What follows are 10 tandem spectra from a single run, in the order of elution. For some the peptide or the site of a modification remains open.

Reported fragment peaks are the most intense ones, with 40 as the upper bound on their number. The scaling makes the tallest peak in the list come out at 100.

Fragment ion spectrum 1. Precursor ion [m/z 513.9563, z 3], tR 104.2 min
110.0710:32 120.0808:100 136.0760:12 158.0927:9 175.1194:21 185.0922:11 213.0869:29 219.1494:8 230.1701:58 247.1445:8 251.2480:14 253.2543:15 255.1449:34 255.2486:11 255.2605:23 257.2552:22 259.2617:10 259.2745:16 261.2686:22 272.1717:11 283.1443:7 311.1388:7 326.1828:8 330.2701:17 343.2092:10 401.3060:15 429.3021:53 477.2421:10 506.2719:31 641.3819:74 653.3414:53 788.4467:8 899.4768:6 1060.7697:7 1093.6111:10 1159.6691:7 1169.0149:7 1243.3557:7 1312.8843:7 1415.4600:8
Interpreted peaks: y1 +R = 175.1194, y2 +P = 272.1717, y3 +A = 343.2092, y4 +Y = 506.2719, y5 +F = 653.3414, y7 +FV = 899.4768, b2 +K(tmt)A = 429.3021, b4 +PD = 641.3819, b5 +F = 788.4467, y1-NH3 = 158.0927, y2-NH3 = 255.1449, y3-NH3 = 326.1828, a1 = 330.2701, a2 = 401.3060, int PD-CO = 185.0922, int PD = 213.0869, int FV-CO = 219.1494, int FV = 247.1445, int FY-CO = 283.1443, int FY = 311.1388, immonium F = 120.0808, immonium Y = 136.0760, cleaved tag = 230.1701
Suggested sequence: K(tmt)APDFVFYAPR (highly likely) / (tmt)-KAPDFVFYAPR (less likely)
Too few site-determining ions to place the modification firmly.
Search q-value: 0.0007
Residues whose order the peaks leave open: K1-A2, P3-D4

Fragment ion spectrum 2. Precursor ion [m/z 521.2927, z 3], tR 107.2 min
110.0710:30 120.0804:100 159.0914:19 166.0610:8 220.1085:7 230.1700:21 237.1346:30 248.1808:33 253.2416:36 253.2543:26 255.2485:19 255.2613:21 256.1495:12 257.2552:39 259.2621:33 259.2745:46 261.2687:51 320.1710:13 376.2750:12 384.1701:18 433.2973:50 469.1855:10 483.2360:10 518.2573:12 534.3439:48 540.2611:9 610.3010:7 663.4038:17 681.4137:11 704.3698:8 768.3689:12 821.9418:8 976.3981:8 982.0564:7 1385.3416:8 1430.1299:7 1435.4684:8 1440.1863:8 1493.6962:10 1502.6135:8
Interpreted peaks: y1 +K(tmt) = 376.2750, y2 +G = 433.2973, y3 +T = 534.3439, y4 +F = 681.4137, b2 +VH = 237.1346, b3 +M(ox) = 384.1701, b4 +V = 483.2360, b5 +G = 540.2611, b7 +ID = 768.3689, y4-H2O = 663.4038, b3-CH4SO = 320.1710, b7-CH4SO = 704.3698, immonium H = 110.0710, immonium F = 120.0804, cleaved tag = 230.1700
Suggested sequence: VHM(ox)VGIDIFTGK(tmt) (almost certain)
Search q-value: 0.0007
Residues whose order the peaks leave open: V1-H2, I6-D7

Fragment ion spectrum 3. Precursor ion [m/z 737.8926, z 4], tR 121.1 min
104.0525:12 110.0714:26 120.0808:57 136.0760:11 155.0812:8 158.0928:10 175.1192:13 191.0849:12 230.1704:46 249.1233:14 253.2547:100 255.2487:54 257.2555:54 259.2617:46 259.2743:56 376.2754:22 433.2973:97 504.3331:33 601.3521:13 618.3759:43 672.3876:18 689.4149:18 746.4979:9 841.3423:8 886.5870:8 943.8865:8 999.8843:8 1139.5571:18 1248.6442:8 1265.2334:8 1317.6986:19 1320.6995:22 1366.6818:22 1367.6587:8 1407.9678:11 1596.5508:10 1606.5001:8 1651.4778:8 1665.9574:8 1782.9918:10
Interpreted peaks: y1 +K(tmt) = 376.2754, y2 +G = 433.2973, y3 +A = 504.3331, y4 +N = 618.3759, y5 +A = 689.4149, b7 = 1139.5571, b9 +LN = 1366.6818, y4-NH3 = 601.3521, y5-NH3 = 672.3876, a2 = 249.1233, int GP = 155.0812, immonium M = 104.0525, immonium H = 110.0714, immonium F = 120.0808, cleaved tag = 230.1704
Suggested sequence: FEDENFK(tmt)LNHTGPGILSMANAGK(tmt) (highly likely)
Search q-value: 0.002
Residues whose order the peaks leave open: F1-K7, L8-N9, H10-M18

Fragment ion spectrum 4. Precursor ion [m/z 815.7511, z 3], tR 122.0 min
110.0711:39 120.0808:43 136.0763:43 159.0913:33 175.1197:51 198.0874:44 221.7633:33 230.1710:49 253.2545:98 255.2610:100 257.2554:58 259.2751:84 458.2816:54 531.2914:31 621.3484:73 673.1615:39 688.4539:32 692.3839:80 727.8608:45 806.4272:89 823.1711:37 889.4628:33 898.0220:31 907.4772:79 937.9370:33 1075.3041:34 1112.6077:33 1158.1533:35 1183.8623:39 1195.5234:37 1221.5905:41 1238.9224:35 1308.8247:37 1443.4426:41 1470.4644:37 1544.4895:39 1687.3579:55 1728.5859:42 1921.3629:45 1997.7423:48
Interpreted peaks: y1 +R = 175.1197, y5 = 531.2914, b2 +(tmt)-DL = 458.2816, b3 +Y = 621.3484, b4 +A = 692.3839, b5 +N = 806.4272, b6 +T = 907.4772, b6-H2O = 889.4628, immonium F = 120.0808, immonium Y = 136.0763, cleaved tag = 230.1710
Suggested sequence: (tmt)-DLYANTVLSGGTTM(ox)FPGIADR selected as M+1 (about even) / (tmt)-DLYANTVLSGGTTMYPGIADR selected as M+1 (less likely)
The evidence is split between these peptides.

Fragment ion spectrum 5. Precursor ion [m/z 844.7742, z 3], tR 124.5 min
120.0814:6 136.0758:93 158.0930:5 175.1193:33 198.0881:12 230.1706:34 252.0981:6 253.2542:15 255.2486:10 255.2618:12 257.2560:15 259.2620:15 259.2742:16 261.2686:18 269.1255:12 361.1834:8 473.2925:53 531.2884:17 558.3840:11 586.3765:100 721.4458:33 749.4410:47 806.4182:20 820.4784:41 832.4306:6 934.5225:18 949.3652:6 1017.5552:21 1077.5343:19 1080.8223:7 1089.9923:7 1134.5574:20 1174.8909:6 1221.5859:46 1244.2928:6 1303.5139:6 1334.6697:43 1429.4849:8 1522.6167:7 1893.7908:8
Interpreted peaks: y1 +R = 175.1193, y3 +AD = 361.1834, y5 +GI = 531.2884, b2 +K(tmt)D = 473.2925, b3 +L = 586.3765, b4 +Y = 749.4410, b5 +A = 820.4784, b6 +N = 934.5225, y1-NH3 = 158.0930, y8-CH4SO = 832.4306, y11-CH4SO = 1077.5343, y12-CH4SO = 1134.5574, y13-CH4SO = 1221.5859, y14-CH4SO = 1334.6697, b7-H2O = 1017.5552, a3 = 558.3840, a4 = 721.4458, immonium F = 120.0814, immonium Y = 136.0758, cleaved tag = 230.1706
Suggested sequence: K(tmt)DLYANTVLSGGSTM(ox)FAGIADR (highly likely)
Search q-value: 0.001
Residues whose order the peaks leave open: K1-D2, T7-A17, G18-I19, A20-D21

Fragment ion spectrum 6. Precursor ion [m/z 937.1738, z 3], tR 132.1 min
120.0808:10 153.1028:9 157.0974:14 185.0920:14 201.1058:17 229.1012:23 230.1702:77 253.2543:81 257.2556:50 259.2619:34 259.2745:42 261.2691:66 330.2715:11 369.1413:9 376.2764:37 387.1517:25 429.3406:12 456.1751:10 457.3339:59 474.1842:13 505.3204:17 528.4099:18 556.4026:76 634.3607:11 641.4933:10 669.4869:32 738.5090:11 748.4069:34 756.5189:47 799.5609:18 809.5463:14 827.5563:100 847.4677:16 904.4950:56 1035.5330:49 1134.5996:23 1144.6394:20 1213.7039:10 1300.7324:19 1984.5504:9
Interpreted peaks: y1 +K(tmt) = 376.2764, y2 +E = 505.3204, y3 +E = 634.3607, y4 +N = 748.4069, y5 +V = 847.4677, y6 +G = 904.4950, y7 +M = 1035.5330, y8 +V = 1134.5996, b2 +K(tmt)V = 457.3339, b3 +V = 556.4026, b4 +I = 669.4869, b5 +S = 756.5189, b6 +A = 827.5563, b10 = 1213.7039, b11 +S = 1300.7324, b5-H2O = 738.5090, b6-H2O = 809.5463, a1 = 330.2715, a2 = 429.3406, a3 = 528.4099, a4 = 641.4933, a6 = 799.5609, int GV = 157.0974, int PS = 185.0920, int PM-CO = 201.1058, int PM = 229.1012, int PSSD = 387.1517, int PSSDS = 474.1842, immonium F = 120.0808, cleaved tag = 230.1702
Suggested sequence: K(tmt)VVISAPSSDSPMFVMGVNEEK(tmt) (almost certain)
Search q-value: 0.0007
Residues whose order the peaks leave open: K1-V2, P7-D10, P12-F14

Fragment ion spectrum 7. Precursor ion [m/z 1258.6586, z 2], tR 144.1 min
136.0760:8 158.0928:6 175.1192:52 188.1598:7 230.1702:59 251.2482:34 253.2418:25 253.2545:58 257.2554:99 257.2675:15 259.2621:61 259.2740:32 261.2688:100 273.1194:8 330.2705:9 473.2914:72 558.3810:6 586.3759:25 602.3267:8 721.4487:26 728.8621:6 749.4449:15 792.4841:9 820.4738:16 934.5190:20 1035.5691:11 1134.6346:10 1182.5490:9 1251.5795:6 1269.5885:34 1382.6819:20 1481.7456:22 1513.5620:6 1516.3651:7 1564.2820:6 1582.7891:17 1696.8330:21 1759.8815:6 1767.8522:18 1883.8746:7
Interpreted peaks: y1 +R = 175.1192, y6 = 602.3267, y12 = 1182.5490, y13 +S = 1269.5885, y14 +L = 1382.6819, y15 +V = 1481.7456, y16 +T = 1582.7891, y17 +N = 1696.8330, y18 +A = 1767.8522, b2 +(tmt)-KD = 473.2914, b3 +L = 586.3759, b4 +Y = 749.4449, b5 +A = 820.4738, b6 +N = 934.5190, b7 +T = 1035.5691, b8 +V = 1134.6346, y1-NH3 = 158.0928, y2-NH3 = 273.1194, y13-H2O = 1251.5795, a1 = 330.2705, a3 = 558.3810, a4 = 721.4487, a5 = 792.4841, immonium Y = 136.0760, cleaved tag = 230.1702
Suggested sequence: (tmt)-KDLYANTVLSGGSTMFAGIADR (about even) / K(tmt)DLYANTVLSGGSTMFAGIADR (about even)
Too few site-determining ions to place the modification firmly.

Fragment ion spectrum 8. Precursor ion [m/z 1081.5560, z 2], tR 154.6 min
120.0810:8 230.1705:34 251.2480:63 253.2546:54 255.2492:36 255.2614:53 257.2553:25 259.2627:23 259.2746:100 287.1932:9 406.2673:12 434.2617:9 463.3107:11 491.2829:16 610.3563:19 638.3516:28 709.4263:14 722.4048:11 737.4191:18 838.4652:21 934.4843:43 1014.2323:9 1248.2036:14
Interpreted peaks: b1 +(tmt)-G = 287.1932, b2 +F = 434.2617, b3 +G = 491.2829, b4 +F = 638.3516, b5 +V = 737.4191, b6 +T = 838.4652, a2 = 406.2673, a4 = 610.3563, a5 = 709.4263, immonium F = 120.0810, cleaved tag = 230.1705
Suggested sequence: (tmt)-GFGFVTFK(tmt)DPNC(cam)VDT (more likely than not) / (tmt)-GFGFVTFQDPNC(cam)VSK(tmt) selected as M+1 (less likely)
The evidence is split between these peptides.

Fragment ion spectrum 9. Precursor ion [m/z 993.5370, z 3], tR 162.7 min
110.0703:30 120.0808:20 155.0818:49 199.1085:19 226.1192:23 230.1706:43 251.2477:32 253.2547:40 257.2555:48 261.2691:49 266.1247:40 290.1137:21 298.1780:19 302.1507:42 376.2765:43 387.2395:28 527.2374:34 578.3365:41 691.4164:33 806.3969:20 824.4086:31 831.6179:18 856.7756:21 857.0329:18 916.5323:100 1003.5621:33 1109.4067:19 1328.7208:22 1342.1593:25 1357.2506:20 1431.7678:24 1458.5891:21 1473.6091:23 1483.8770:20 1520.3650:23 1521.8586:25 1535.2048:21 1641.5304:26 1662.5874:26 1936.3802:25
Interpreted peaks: y1 +K(tmt) = 376.2765, y3 +SD = 578.3365, y4 +L = 691.4164, y6 +PQ = 916.5323, y7 +S = 1003.5621, y23++ = 1357.2506, b2 +HQ = 266.1247, b4 +FN = 527.2374, b7 +PSL = 824.4086, b7-H2O = 806.3969, int PSL = 298.1780, int PGF = 302.1507, immonium H = 110.0703, immonium F = 120.0808, cleaved tag = 230.1706
Suggested sequence: HQFNPSLPISPEIPGFITSPQLSDK(tmt) (highly likely)
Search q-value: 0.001
Residues whose order the peaks leave open: H1-Q2, F3-N4, P5-L7, P8-T18, P20-Q21, S23-D24

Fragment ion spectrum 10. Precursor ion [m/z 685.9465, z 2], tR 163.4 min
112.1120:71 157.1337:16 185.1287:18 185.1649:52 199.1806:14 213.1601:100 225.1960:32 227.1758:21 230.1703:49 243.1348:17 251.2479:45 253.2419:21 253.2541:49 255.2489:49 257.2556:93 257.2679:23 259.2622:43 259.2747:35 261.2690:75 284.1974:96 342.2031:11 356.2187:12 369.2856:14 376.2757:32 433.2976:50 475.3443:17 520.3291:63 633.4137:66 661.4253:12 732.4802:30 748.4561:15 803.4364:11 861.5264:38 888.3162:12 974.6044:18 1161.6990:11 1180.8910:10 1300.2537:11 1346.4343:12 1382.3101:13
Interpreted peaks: y1 +K(tmt) = 376.2757, y2 +G = 433.2976, y3 +S = 520.3291, y4 +L = 633.4137, y5 +V = 732.4802, y6 +E = 861.5264, y7 +I = 974.6044, b2 +LV = 213.1601, b3 +A = 284.1974, a2 = 185.1649, int IEV = 342.2031, int LIE = 356.2187, cleaved tag = 230.1703
Suggested sequence: LVALIEVLSGK(tmt) (almost certain)
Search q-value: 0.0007
Residues whose order the peaks leave open: L1-V2

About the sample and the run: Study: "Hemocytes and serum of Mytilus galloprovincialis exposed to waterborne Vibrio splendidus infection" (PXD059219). The specimen is from Mytilus galloprovincialis. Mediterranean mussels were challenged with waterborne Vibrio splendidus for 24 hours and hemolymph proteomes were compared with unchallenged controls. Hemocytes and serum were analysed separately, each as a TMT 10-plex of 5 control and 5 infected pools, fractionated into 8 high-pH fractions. Hemolymph pools centrifuged into hemocytes and serum; urea/thiourea/CHAPS lysis, acetone precipitation, TCEP/IAA, trypsin digestion; TMT-10plex labelling (5 control, 5 infected), high-pH reversed-phase fractionation into 8 fractions; nanoLC-MS/MS on LTQ-Orbitrap Elite. Sample details: run type: fraction series; material: hemocytes; tmt mix: 5 control and 5 Vibrio splendidus infected pools; fraction: high pH fraction 6. For digestion, trypsin was used. Source instrument: LTQ Orbitrap Elite.